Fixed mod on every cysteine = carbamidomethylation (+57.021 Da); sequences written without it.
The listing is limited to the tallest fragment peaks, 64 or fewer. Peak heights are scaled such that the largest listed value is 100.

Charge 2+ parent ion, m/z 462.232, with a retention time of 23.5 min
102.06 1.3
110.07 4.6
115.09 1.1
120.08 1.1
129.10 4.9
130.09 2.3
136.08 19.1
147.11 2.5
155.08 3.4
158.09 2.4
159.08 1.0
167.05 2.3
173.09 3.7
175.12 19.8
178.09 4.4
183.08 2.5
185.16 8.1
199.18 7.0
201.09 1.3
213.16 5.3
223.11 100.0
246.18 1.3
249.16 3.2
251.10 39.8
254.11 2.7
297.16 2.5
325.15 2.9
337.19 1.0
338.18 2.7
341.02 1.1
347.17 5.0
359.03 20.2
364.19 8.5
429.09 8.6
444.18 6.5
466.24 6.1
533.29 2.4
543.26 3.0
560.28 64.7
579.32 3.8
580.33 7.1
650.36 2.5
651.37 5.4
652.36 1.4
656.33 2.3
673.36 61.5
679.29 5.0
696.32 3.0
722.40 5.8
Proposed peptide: SYIVNGDR
Certainty: high
Runners-up: nothing close
Chemical formula: C39H62N12O14 | Theoretical neutral mass: 922.4508 Da | Explained intensity: 73% | Bonds covered: 4 of 7 | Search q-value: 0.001 | Source protein: Mucin, putative (BN1205_024730, B6KJG3) | Observed mass: 922.449 Da
Peak identities: 136.08 is imm. Y; 158.09 is y1-17; 175.12 is y1; 185.16 is int IV-28; 213.16 is int IV; 223.11 is a2; 251.10 is b2; 337.19 is y6^2; 347.17 is y3; 364.19 is b3; 444.18 is y4-17; 543.26 is y5-17; 560.28 is y5; 656.33 is y6-17; 673.36 is y6

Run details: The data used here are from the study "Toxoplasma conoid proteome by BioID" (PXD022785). Origin (species): Toxoplasma gondii RH. The study sought to identify conoid-associated proteins in Toxoplasma gondii tachyzoites by proximity biotinylation (BioID). Three apical bait proteins (SAS6L, RNG2, MORN3) were fused to the biotin ligase BirA*, and streptavidin-enriched proteins were compared with those from the untagged parental line by label-free spectral counting. About 2 billion tachyzoites given 150 µM biotin for 24 h, lysed in RIPA, streptavidin magnetic bead enrichment, on-bead trypsin digestion, C18 desalting; nano-UPLC C18 30-min gradient, Q Exactive DDA top-20 HCD, positive mode. Sample conditions: strain: RH Δku80 TATi; material: tachyzoites; treatment: biotin; dose: 150 µM; time: 24 h; medium: ED1 medium in human foreskin fibroblasts; extract: streptavidin pulldown. Cleavage enzyme: trypsin. The spectra were recorded on Q Exactive.